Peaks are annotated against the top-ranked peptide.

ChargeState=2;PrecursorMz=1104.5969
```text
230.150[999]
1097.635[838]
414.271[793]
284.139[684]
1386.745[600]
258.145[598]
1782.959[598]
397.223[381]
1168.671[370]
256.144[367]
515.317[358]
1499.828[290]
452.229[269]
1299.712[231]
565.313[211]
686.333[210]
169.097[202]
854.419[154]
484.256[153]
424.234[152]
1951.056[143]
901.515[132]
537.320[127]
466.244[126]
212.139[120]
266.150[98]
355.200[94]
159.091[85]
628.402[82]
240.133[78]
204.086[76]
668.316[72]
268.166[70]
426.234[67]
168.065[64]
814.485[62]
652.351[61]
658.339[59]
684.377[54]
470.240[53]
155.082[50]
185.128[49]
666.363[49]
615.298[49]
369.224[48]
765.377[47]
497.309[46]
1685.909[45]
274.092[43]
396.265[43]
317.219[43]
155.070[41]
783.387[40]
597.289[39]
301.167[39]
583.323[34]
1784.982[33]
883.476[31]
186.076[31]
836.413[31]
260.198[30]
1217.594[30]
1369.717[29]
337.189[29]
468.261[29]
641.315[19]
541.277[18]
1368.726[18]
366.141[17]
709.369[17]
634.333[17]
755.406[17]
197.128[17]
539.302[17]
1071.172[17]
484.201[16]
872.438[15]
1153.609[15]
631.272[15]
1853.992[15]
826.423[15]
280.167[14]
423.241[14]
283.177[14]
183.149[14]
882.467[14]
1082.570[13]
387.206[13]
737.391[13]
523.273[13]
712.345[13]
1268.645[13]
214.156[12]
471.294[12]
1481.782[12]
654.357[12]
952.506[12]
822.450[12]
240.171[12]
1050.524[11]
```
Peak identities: 155.082 PG internal | 159.091 immonium W | 169.097 PA internal | 197.128 PV internal | 230.150 a2 | 240.133 b2-18 | 256.144 PW-28 internal | 258.145 b2 | 260.198 y2 | 266.150 PAP internal | 268.166 APV internal | 284.139 PW internal | 317.219 y3 | 337.189 b3-18 | 355.200 b3 | 387.206 WLS internal | 397.223 PWL internal | 414.271 y4 | 426.234 b4 | 452.229 PAPW internal | 468.261 APWL internal | 470.240 PVSW internal | 484.256 PWLS internal | 497.309 y5-18 | 515.317 y5 | 565.313 PAPWL internal | 583.323 PVSWI internal | 615.298 PWLSM internal | 628.402 y6 | 686.333 PWLSMA internal | 709.369 b6 | 814.485 y7 | 822.450 b7 | 883.476 y16-17^2+ | 901.515 y8 | 1097.635 y10 | 1168.671 y11 | 1299.712 y12 | 1368.726 y13-18 | 1369.717 y13-17 | 1386.745 y13 | 1499.828 y14 | 1685.909 y15 | 1782.959 y16 | 1853.992 y17 | 1951.056 y18
Best match: (cam)-SLPAPWLSMAPVSWITPGLK
How sure: moderate, 70%
Observed mass: 2207.179 Da

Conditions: Sample source (organism): Homo sapiens. The sample: material: cerebrospinal fluid. Enzyme used for proteolysis: trypsin. Data acquired on Q Exactive. Charge deconvolution was applied to those fragments whose charge was readable.